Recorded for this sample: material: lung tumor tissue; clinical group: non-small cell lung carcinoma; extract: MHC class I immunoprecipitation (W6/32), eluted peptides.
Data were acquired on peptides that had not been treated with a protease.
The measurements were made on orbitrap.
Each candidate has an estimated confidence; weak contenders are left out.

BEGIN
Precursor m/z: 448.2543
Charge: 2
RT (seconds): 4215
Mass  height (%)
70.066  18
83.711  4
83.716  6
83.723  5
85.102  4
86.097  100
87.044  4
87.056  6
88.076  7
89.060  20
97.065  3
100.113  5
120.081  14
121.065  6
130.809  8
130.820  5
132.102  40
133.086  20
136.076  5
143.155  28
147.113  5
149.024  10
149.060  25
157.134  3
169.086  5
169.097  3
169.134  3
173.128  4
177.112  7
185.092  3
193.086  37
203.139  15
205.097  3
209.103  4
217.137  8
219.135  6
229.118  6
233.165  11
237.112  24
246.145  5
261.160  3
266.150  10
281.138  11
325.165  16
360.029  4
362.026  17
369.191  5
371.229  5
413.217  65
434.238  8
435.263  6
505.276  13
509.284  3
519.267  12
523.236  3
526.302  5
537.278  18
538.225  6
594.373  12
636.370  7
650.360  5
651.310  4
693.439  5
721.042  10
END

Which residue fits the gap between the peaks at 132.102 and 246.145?
The residue mass of asparagine (N) is 114.043, which matches the gap of 114.043.

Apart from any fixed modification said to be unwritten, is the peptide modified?
No modification to report.

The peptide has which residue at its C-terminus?
L/I (leucine or isoleucine).

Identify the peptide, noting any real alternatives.
AHAGSLLNL [99%]

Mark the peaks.
86.097 [imm L/I] | 132.102 [y1] | 537.278 [b6] | 519.267 [b6-18] | 87.056 [imm N] | 229.118 [y2-17] | 246.145 [y2] | 650.360 [b7] | 371.229 [int(GSLL)] | 169.086 [b4^2] | 209.103 [b2] | 509.284 [a6]

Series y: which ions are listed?
y1 and y2.

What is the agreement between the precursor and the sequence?
From the calculated m/z, 448.2534, an error of +1.9 ppm follows.